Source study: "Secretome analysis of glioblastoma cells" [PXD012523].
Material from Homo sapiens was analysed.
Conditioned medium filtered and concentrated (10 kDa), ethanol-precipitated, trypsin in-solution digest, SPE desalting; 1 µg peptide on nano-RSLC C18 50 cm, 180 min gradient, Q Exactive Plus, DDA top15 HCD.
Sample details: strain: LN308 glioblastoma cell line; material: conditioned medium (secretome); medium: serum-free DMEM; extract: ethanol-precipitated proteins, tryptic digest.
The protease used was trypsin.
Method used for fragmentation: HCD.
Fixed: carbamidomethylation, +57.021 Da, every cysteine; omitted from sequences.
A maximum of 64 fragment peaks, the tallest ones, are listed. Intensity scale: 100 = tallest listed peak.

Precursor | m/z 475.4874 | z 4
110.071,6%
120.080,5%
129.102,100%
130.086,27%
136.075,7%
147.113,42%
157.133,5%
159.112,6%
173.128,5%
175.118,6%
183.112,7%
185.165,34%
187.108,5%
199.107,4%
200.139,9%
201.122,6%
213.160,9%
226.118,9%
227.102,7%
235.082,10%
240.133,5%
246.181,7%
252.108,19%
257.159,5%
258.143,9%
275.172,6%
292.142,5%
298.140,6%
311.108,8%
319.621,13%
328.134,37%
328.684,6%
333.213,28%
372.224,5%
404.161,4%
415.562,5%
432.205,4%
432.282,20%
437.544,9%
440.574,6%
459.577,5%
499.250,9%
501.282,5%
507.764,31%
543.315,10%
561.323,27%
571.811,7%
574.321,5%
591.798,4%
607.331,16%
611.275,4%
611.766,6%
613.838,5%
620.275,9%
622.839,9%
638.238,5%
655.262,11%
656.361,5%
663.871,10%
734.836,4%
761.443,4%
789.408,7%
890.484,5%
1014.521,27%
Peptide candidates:
- NHKCDPEKETVEVSVK, 99%
Mods: only the fixed ones
Theoretical neutral mass: 1897.9204 Da
Explained intensity: 63%
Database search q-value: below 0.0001
Protein: Zinc transporter ZIP10 (SLC39A10, Q9ULF5)
Residues whose order the peaks leave open: N1-H2, K3-D5, P6-K8
Peak assignments: 110.071 imm. H, 129.102 y1-18, 130.086 y1-17, 147.113 y1, 159.112 internal-VS-28, 173.128 internal-TV-28, 183.112 internal-TV-18, 187.108 internal-VS, 199.107 internal-PE-28, 201.122 internal-TV, 227.102 internal-PE, 235.082 b2-17, 240.133 internal-EK-18, 246.181 y2, 252.108 b2, 258.143 internal-EK, 319.621 b5-17^2+, 328.134 b5^2+, 333.213 y3, 404.161 internal-KCD, 415.562 y11^3+, 432.282 y4, 501.282 y9-17^2+, 543.315 y5-18, 561.323 y5, 611.275 b10-18^2+, 611.766 b10-17^2+, 613.838 y11-18^2+, 620.275 b10^2+, 622.839 y11^2+, 638.238 b5-17, 655.262 b5, 761.443 y7, 890.484 y8